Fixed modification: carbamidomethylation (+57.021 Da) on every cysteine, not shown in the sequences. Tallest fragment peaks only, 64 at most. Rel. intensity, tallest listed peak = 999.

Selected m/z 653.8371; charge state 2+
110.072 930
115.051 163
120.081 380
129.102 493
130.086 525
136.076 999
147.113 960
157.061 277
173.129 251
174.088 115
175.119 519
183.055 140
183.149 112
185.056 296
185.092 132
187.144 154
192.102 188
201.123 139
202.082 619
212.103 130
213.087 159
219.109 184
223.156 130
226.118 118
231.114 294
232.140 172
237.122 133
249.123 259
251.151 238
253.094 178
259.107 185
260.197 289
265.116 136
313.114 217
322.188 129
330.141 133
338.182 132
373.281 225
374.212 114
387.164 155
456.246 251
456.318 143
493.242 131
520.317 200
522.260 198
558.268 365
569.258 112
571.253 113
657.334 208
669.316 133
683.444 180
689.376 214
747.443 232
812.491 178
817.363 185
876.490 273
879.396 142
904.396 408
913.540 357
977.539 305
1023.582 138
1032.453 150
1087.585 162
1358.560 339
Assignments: 147.11 (y1 +K) | 260.20 (y2 +I) | 373.28 (y3 +L) | 520.32 (y4 +M(ox)) | 747.44 (y6 +NL) | 876.49 (y7 +E) | 977.54 (y8 +T) | 202.08 (b2 +SN) | 330.14 (b3 +Q) | 129.10 (y1-H2O) | 130.09 (y1-NH3) | 456.32 (y4-CH4SO) | 683.44 (y6-CH4SO) | 812.49 (y7-CH4SO) | 913.54 (y8-CH4SO) | 1087.59 (y9-H2O) | 185.06 (b2-NH3) | 313.11 (b3-NH3) | 174.09 (a2) | 374.21 (internal-LM(ox)L)
Candidate sequences:
#1 SNQTENLM(ox)LIK: almost certain, 99%
Modified residues: oxidation on M8; Precursor error: -0.2 ppm; Bond coverage: 8 of 10; Residues whose order the peaks leave open: S1-N2, N6-L7

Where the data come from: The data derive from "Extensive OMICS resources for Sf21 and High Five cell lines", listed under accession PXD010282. The study covers Spodoptera frugiperda and Trichoplusia ni. Sample details: strain: Sf21; material: cells; extract: tryptic peptides, high pH reversed-phase prefractionated; method: MaxQuant Andromeda peak list, HCD FTMS. The proteins underwent trypsin digestion. Charge deconvolution was applied to those fragments whose charge was readable.